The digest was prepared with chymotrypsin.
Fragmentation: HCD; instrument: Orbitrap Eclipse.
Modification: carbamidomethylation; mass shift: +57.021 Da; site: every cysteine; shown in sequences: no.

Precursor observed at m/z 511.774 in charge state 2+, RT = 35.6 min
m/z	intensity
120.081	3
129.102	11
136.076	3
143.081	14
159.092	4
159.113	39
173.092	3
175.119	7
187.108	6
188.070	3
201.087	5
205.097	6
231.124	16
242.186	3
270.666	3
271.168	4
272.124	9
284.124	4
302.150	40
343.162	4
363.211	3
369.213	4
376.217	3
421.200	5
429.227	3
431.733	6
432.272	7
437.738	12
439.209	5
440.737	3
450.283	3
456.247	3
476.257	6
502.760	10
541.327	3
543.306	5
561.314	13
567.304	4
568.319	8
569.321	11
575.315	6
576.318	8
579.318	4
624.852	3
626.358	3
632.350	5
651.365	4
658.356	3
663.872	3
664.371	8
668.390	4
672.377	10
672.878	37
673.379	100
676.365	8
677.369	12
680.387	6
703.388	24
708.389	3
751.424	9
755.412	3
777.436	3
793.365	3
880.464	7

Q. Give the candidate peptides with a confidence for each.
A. AAEALKHPW [very high]

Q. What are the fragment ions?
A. [(143.081, "b2"), (159.092, "Imm-W"), (205.097, "y1"), (272.124, "b3"), (302.150, "y2"), (343.162, "b4"), (363.211, "int. KHP"), (376.217, "y6++"), (421.200, "y3-H2O"), (431.733, "y7-H2O++"), (439.209, "y3"), (440.737, "y7++"), (450.283, "int. ALKH"), (456.247, "b5"), (476.257, "y8++"), (567.304, "y4"), (680.387, "y5"), (703.388, "b7-H2O"), (751.424, "y6"), (880.464, "y7")]

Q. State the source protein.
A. Calcium/calmodulin-dependent protein kinase type II subunit alpha (CAMK2A, Q9UQM7), residues 262 to 270.

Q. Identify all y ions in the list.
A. y1, y2, y3, y4, y5, y6, y7 and y8.